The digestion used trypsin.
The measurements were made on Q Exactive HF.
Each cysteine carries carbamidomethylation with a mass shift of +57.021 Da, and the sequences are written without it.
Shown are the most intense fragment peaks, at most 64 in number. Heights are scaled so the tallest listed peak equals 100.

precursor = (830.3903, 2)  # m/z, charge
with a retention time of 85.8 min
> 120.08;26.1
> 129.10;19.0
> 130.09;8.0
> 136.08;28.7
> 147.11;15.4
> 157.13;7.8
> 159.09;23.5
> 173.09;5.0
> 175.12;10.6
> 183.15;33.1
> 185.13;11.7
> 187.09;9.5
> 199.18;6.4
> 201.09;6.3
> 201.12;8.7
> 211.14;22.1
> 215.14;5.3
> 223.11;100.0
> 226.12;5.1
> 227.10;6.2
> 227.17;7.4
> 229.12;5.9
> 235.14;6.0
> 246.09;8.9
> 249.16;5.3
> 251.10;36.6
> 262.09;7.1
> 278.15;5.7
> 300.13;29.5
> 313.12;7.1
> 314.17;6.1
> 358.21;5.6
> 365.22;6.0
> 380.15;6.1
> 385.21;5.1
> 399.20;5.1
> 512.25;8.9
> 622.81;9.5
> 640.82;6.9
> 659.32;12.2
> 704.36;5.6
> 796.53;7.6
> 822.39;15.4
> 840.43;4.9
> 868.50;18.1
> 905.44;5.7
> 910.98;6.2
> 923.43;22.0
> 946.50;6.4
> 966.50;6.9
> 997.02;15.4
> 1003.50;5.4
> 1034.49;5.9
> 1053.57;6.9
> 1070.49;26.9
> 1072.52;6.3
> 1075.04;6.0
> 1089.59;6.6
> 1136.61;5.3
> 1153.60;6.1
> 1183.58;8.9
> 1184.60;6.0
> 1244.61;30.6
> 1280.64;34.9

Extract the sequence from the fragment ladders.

The precursor m/z of 830.3903 at charge 2+ translates to a neutral mass of 1658.766 Da.

The y ladder begins at 19.018 (water plus a proton) and is read from the C-terminus:
y1 147.11: +128.09 = K
y2 278.15: +131.04 = M
y4 512.25: +234.10 = possibly A + Y, or F + S, or H + P
y5 659.32: +147.07 = F
y6 822.39: +163.07 = Y
y7 923.43: +101.04 = T
y8 1070.49: +147.06 = F
y9 1183.58: +113.09 = L/I
y10 1280.64: +97.06 = P
Interval from the last y ion to the full peptide (MH+): 379.13 = a stretch of undetermined residues

The b ladder begins at 1.007 (a proton) and is read from the N-terminus:
b2 251.10: +250.09 = possibly S + Y
b3 380.15: +129.05 = E

From these steps alone: (250.09 Da)EPLFTYF(234.10 Da)MK. Any L could be I.

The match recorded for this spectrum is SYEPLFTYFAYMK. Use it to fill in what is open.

250.09 = SY (calculated 250.095)
234.10 = AY (calculated 234.100)
Total: 1658.769 Da calculated, 1658.766 Da from the precursor.

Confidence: 99%
Ions assigned: 120.08 is immonium F; 129.10 is y1-H2O; 130.09 is y1-NH3; 136.08 is immonium Y; 147.11 is y1; 183.15 is int PL-CO; 211.14 is int PL; 223.11 is a2; 227.10 is int EP; 251.10 is b2; 278.15 is y2; 358.21 is int PLF; 380.15 is b3; 512.25 is y4; 640.82 is y10++; 659.32 is y5; 822.39 is y6; 923.43 is y7; 1070.49 is y8; 1183.58 is y9; 1280.64 is y10